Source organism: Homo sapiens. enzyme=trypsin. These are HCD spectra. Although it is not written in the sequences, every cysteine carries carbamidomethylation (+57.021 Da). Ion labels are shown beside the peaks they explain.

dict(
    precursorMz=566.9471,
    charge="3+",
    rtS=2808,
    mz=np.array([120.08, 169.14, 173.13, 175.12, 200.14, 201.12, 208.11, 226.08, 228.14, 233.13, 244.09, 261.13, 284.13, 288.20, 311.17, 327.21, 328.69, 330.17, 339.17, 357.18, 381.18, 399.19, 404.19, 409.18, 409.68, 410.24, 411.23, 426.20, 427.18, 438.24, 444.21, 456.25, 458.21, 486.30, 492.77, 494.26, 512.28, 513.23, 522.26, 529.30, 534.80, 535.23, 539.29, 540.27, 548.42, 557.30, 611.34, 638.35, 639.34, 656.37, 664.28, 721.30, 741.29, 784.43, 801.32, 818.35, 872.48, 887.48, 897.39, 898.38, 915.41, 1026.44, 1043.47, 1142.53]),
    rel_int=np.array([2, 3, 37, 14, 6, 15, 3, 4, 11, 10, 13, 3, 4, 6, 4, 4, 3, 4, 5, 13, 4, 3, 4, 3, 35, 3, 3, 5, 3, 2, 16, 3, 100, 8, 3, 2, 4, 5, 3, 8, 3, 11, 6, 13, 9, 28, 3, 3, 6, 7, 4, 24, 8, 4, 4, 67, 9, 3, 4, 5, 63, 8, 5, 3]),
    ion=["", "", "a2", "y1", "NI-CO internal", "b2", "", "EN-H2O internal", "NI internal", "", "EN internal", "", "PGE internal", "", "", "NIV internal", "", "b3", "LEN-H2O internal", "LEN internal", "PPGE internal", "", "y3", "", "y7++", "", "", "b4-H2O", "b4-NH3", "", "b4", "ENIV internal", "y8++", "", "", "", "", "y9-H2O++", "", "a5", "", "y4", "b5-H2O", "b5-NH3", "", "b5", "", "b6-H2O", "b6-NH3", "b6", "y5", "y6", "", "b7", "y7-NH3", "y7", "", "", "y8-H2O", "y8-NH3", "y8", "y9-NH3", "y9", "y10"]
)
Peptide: SLENIVQPPGEMNDR
Probability correct: 99%
Modifications: none
Monoisotopic mass: 1697.8043 Da
Error: +8.9 ppm
Share of listed intensity explained: 85%
Source protein: C3a anaphylatoxin chemotactic receptor (C3AR1, Q16581)
Position in protein: 196-210
Protein's organism: Homo sapiens
Residues whose order the peaks leave open: S1-L2, N13-D14